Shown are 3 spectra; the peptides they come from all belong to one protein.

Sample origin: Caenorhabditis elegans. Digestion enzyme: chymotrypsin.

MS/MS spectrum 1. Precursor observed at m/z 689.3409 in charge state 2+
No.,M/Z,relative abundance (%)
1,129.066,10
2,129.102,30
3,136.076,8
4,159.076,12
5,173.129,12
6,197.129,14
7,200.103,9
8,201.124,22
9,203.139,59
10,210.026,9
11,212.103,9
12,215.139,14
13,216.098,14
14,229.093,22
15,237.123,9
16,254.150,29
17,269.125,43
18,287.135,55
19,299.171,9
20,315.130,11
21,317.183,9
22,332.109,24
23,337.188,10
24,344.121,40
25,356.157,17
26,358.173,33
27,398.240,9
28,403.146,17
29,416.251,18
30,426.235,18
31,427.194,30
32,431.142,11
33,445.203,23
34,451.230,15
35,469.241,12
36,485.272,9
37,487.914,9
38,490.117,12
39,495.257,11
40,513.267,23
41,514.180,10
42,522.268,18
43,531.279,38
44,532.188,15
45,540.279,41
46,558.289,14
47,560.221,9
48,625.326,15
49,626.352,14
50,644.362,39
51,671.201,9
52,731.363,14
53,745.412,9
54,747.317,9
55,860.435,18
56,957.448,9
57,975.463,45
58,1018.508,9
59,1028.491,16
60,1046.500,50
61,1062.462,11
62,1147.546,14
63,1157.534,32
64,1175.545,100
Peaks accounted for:
203.139  y2 +IA
317.183  b3 +SKT
416.251  b4 +V
531.279  b5 +D
644.362  b6 +I
745.412  b7 +T
860.435  b8 +D
975.463  b9 +D
1046.500  b10 +A
1175.545  b11 +E
299.171  b3-H2O
398.240  b4-H2O
513.267  b5-H2O
626.352  b6-H2O
957.448  b9-H2O
1028.491  b10-H2O
1157.534  b11-H2O
1018.508  a10
1147.546  a11
332.109  internal TDD
403.146  internal TDDA
431.142  internal DDAE
Peptide candidates: {"SKTVDITDDAEIA": "99%"}

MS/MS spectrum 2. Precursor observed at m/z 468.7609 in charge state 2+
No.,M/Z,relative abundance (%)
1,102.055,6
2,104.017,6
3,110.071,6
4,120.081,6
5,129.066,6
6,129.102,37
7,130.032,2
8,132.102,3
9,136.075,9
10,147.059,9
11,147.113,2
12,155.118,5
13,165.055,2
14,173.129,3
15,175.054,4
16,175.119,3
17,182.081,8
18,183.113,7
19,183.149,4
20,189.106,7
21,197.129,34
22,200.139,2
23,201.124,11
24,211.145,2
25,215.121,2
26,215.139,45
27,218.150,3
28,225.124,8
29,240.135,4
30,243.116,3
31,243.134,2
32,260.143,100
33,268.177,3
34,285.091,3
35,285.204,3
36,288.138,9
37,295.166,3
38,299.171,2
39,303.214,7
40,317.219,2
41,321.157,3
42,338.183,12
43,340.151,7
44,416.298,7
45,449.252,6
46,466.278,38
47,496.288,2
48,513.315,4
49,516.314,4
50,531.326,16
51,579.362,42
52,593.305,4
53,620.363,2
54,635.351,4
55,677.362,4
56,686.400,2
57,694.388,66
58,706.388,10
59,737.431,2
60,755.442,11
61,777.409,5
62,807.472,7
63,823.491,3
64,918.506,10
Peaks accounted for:
182.081  y1 +Y
338.183  y2 +R
466.278  y3 +K
579.362  y4 +I
694.388  y5 +D
807.472  y6 +I
243.134  b2 +EI
755.442  b6
321.157  y2-NH3
449.252  y3-NH3
677.362  y5-NH3
225.124  b2-H2O
340.151  b3-H2O
737.431  b6-H2O
102.055  a1
215.139  a2
285.204  internal KR
513.315  internal DIKR
136.075  immonium Y
Peptide candidates: {"EIDIKRY": "99%"}

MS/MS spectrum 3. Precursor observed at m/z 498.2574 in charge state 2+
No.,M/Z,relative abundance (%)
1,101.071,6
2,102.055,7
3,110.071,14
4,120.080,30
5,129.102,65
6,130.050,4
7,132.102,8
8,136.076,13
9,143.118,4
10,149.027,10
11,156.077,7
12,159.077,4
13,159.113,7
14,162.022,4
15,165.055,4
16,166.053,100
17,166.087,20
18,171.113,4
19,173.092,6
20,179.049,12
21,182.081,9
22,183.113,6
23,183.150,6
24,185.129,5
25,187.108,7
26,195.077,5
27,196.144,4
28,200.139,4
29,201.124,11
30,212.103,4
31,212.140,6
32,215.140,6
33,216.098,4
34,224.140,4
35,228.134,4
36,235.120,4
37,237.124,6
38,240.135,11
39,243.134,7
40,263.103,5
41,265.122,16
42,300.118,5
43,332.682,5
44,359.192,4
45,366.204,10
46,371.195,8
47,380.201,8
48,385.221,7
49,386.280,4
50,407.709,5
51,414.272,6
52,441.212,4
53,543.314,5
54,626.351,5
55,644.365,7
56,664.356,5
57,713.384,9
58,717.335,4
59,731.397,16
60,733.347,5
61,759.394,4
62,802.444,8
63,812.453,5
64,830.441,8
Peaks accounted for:
166.053  y1 +M[+15.9949]
265.122  y2 +V
414.272  b4
543.314  b5 +E
644.365  b6 +T
731.397  b7 +S
366.204  b7++
201.124  y2-CH4SO
212.140  b2-H2O
626.351  b6-H2O
713.384  b7-H2O
812.453  b8-H2O
386.280  a4
102.055  immonium E
Peptide candidates: {"KTAIETSVM[+15.9949]": "99%"}

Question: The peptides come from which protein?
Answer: T-complex protein 1 subunit gamma (cct-3, Q9N4J8).

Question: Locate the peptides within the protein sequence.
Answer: SKTVDITDDAEIA (144-156), EIDIKRY (195-201), KTAIETSVM (510-518).

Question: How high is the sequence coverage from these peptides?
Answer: 29 of 543 residues, which is 5%.